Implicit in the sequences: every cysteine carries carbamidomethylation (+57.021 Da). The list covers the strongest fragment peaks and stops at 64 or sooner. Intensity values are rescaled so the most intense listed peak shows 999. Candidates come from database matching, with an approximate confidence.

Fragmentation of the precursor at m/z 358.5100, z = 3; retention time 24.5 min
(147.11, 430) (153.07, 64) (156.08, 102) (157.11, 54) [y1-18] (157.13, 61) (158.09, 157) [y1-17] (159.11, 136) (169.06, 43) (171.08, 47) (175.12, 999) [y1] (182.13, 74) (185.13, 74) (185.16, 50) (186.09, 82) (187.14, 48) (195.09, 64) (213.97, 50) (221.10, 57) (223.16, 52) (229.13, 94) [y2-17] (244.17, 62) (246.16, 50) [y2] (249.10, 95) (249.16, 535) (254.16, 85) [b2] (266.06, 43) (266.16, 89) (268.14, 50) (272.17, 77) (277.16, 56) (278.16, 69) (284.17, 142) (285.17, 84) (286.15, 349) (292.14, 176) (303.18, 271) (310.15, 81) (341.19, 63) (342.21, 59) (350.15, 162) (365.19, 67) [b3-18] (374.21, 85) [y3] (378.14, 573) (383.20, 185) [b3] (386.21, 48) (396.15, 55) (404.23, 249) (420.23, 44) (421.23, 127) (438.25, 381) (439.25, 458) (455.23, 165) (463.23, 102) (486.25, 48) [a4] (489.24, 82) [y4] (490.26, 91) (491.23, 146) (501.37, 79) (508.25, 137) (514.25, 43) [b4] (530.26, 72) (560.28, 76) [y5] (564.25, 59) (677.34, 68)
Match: RPEMADQAR (99%)
Modified residues: none
Molecular formula: C42H72N16O15S
Bond coverage: 7 of 8
Order taken from the database: R1-P2

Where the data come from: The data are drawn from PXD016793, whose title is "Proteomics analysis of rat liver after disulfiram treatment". Organism of origin: Rattus norvegicus. Experimental condition: strain: Sprague-Dawley; material: liver; treatment: disulfiram; dose: 100 mg/kg body weight; medium: standard diet; time: 12 weeks. The proteins had been digested by trypsin. Instrument used: Q Exactive. Fragmentation used: HCD.